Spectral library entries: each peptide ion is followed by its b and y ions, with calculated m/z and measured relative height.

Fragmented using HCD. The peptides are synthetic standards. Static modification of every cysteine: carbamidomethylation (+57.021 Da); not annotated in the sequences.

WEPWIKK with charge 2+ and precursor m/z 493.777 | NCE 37
147.113/30 y1
275.208/82 y2
287.689/1 y4(2+)
316.129/37 b2
336.216/29 y5(2+)
388.292/58 y3
413.182/8 b3
574.371/26 y4
671.424/100 y5
712.345/1 b5
800.466/6 y6
840.440/1 b6

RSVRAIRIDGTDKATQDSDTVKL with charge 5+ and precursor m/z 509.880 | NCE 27
132.102/67 y1
260.197/73 y2
356.553/57 b9(3+)
359.265/4 y3
447.585/33 b12(3+)
460.313/8 y4
490.283/15 b13(3+)
513.962/18 b14(3+)
534.325/8 b9(2+)
539.275/17 y10(2+)
547.645/15 b15(3+)
590.331/15 b16(3+)
613.360/12 b11(2+)
628.673/11 b17(3+)
696.026/35 b19(3+)
729.709/100 b20(3+)
739.870/11 y14(2+)
762.731/22 b21(3+)
777.399/18 y7

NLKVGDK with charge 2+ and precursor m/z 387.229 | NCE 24
147.113/21 y1
228.134/21 b2
262.140/4 y2
273.666/6 y5(2+)
319.161/19 y3
330.208/21 y6(2+)
356.229/3 b3
418.230/55 y4
455.298/8 b4
512.319/1 b5
546.325/100 y5
627.346/16 b6
659.409/25 y6

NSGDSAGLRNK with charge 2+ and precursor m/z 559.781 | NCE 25
147.113/11 y1
202.082/62 b2
259.104/9 b3
261.156/13 y2
373.219/18 y7(2+)
374.131/53 b4
417.257/17 y3
430.733/4 y8(2+)
459.244/64 y9(2+)
461.163/11 b5
486.728/4 b10(2+)
502.760/100 y10(2+)
530.341/11 y4
532.200/9 b6
587.362/56 y5
589.221/2 b7
658.399/37 y6
702.305/2 b8
745.432/87 y7
858.406/12 b9
860.458/23 y8
917.480/63 y9
972.449/11 b10
1004.512/6 y10

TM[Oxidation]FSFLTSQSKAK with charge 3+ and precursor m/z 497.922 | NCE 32
147.113/21 y1
218.150/15 y2
249.090/41 b2
281.171/3 y5(2+)
324.687/13 y6(2+)
346.245/10 y3
375.211/13 y7(2+)
396.159/16 b3
431.753/6 y8(2+)
433.277/42 y4
483.191/16 b4
505.287/11 y9(2+)
548.803/17 y10(2+)
561.336/27 y5
622.338/26 y11(2+)
630.259/15 b5
648.367/97 y6
695.855/6 y12(2+)
743.343/7 b6
749.415/100 y7
862.499/25 y8
1009.568/12 y9
1096.600/8 y10

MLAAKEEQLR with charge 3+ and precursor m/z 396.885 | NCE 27
175.119/10 y1
245.132/10 b2
288.203/5 y2
316.169/1 b3
387.197/1 b7(2+)
387.206/1 b4
401.725/47 y6(2+)
416.262/10 y3
437.243/44 y7(2+)
472.762/100 y8(2+)
529.304/60 y9(2+)
545.304/27 y4
674.347/66 y5
802.442/21 y6
873.479/13 y7
944.516/2 y8

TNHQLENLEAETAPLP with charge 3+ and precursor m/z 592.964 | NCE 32
116.071/100 y1
216.098/4 b2
229.155/4 y2
326.207/6 y3
353.157/5 b3
362.175/2 b6(2+)
419.196/5 b7(2+)
475.738/4 b8(2+)
481.215/9 b4
540.259/4 b9(2+)
575.778/1 b10(2+)
594.299/8 b5
640.299/1 b11(2+)
723.342/9 b6
774.868/2 b14(2+)
837.385/13 b7
950.469/8 b8
1079.512/8 b9
1150.549/8 b10
1279.591/2 b11

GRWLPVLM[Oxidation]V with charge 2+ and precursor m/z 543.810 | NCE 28
118.086/4 y1
214.130/2 b2
257.150/1 b4(2+)
265.122/54 y2
305.677/7 b5(2+)
355.211/5 b6(2+)
378.206/22 y3
400.209/3 b3
411.753/26 b7(2+)
477.274/1 y4
485.271/30 b8(2+)
513.293/41 b4
574.327/23 y5
610.346/2 b5
709.414/69 b6
822.498/100 b7
873.490/1 y7
969.534/13 b8

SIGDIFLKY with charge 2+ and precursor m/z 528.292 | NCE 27
182.081/5 y1
201.123/26 b2
258.145/3 b3
310.176/15 y2
373.172/3 b4
423.260/5 y3
484.776/2 y8(2+)
486.256/2 b5
570.329/7 y4
633.324/2 b6
683.413/7 y5
746.408/2 b7
798.440/5 y6
855.461/100 y7
874.503/1 b8
968.545/1 y8

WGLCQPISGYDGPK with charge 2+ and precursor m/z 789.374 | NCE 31
147.113/1 y1
244.108/28 b2
244.166/3 y2
301.187/20 y3
357.192/13 b3
416.214/6 y4
467.237/2 y9(2+)
517.223/7 b4
531.267/1 y10(2+)
579.277/3 y5
611.282/2 y11(2+)
636.299/10 y6
645.281/6 b5
667.824/1 y12(2+)
723.331/21 y7
742.334/1 b6
836.415/6 y8
855.418/1 b7
933.468/100 y9
1061.526/9 y10
1221.557/14 y11
1277.562/1 b11
1334.641/2 y12
1391.662/6 y13

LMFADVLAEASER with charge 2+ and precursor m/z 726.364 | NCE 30
175.119/12 y1
245.132/94 b2
304.162/4 y2
388.201/2 y7(2+)
391.194/14 y3
392.200/33 b3
462.231/30 y4
463.237/9 b4
578.264/12 b5
591.273/34 y5
604.301/2 y11(2+)
662.310/88 y6
669.822/1 y12(2+)
677.333/9 b6
775.394/100 y7
790.417/2 b7
861.454/1 b8
874.463/34 y8
989.490/56 y9
990.496/17 b9
1060.527/50 y10
1061.534/18 b10
1207.595/69 y11
1338.636/5 y12